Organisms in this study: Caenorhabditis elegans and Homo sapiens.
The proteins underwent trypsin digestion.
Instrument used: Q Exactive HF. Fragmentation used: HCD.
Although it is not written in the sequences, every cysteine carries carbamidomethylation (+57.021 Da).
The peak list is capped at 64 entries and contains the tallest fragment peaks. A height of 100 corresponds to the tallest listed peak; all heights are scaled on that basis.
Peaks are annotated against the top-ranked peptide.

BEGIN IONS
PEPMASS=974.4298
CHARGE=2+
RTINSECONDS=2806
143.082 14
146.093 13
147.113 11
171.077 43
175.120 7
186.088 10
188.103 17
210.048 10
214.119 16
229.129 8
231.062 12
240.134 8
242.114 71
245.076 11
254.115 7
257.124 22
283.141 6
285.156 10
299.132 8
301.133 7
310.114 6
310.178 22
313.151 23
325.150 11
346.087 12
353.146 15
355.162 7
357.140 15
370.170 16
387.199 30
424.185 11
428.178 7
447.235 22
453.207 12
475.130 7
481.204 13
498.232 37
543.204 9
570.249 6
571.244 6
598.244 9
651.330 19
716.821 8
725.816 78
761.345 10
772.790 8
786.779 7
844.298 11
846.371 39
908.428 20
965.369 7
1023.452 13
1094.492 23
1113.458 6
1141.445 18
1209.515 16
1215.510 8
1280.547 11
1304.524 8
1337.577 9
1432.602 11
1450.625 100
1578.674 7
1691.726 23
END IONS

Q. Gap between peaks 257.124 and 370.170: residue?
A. With a residue mass of 113.048, proline (P) with oxidation matches the gap of 113.046.

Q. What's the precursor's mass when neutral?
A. Neutral mass: 1946.845 Da; formula: (m/z − 1.00728) × 2.

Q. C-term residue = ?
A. Lysine, symbol K.

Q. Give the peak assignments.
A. 147.11 y1 +K | 310.18 y2 +Y | 447.24 y3 +H | 651.33 y5 +GF | 908.43 y7 +EQ | 1023.45 y8 +D | 1094.49 y9 +A | 1209.52 y10 +D | 1280.55 y11 +A | 1337.58 y12 +G | 1450.63 y13 +P(+15.99) | 725.82 y13 2+ | 761.35 y14 2+ +A | 1578.67 y15 +G | 1691.73 y16 +P(+15.99) | 846.37 y16 2+ | 257.12 b3 +AGQ | 370.17 b4 +P(+15.99) | 498.23 b6 +GA | 1432.60 y13-H2O | 716.82 y13-H2O 2+ | 353.15 b4-NH3 | 481.20 b6-NH3 | 229.13 a3 | 143.08 int P(+15.99)G-CO | 171.08 int P(+15.99)G | 186.09 int GQ | 214.12 int QP(+15.99)-CO | 242.11 int QP(+15.99) | 245.08 int DE | 313.15 int AP(+15.99)GA | 355.16 int P(+15.99)GAP(+15.99) | 357.14 int P(+15.99)GAD | 428.18 int P(+15.99)GADA | 543.20 int P(+15.99)GADAD

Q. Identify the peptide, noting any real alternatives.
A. AGQP(+15.99)GAP(+15.99)GADADEQGFHYK, 90%

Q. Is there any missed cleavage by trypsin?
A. It has none.

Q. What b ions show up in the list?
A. b3, b4 and b6.

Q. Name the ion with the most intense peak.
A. Ion: y13. m/z: 1450.625. Corresponds to the last 13 residues (PGADADEQGFHYK), charge 1+.

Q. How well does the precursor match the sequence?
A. m/z calculated: 974.4270. Resulting error: +2.9 ppm.